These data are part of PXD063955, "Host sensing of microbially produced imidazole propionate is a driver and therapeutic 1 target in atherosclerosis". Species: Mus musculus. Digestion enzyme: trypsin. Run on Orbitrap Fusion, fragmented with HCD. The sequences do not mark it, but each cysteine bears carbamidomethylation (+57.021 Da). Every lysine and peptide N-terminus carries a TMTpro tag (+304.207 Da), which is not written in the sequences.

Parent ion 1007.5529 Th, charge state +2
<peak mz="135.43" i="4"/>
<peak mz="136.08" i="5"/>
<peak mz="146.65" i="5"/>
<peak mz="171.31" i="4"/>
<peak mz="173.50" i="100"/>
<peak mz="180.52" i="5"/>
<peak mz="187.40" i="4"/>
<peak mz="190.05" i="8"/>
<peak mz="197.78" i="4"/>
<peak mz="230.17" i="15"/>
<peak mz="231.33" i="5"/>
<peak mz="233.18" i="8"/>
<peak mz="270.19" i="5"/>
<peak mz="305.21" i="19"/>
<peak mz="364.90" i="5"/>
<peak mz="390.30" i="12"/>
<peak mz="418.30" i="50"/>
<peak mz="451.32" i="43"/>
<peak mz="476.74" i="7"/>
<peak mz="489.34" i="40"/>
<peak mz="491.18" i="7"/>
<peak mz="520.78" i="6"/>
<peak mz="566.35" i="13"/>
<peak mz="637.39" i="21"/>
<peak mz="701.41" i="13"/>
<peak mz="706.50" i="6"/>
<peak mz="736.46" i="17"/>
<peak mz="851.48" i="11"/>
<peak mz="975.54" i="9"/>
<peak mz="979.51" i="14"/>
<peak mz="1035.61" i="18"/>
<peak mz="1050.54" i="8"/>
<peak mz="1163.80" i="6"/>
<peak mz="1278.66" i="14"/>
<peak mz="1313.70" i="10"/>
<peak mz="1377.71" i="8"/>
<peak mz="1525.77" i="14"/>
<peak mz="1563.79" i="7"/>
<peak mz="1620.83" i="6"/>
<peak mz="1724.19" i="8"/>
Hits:
- LAPDYDALDVAN[Deamidated]K - 0.99
Chemical formula: C78[13C]14H146N16[15N]4O29
Error: -0.2 ppm
Matched intensity: 60%
Backbone bonds with an ion: 10 of 12
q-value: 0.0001
Source protein: Large ribosomal subunit protein uL23 (Rpl23a, P62751)
Order taken from the database: P3-D4, Y5-D6
Labelled peaks:
imm. Y	136.08
intact tag	305.21
a1	390.30
b1	418.30
y1	451.32
b2	489.34
PDYD internal	491.18
y2	566.35
y3	637.39
b4	701.41
y4	736.46
y5	851.48
b6	979.51
y7	1035.61
b7	1050.54
b9	1278.66
y9	1313.70
y11	1525.77
b12	1563.79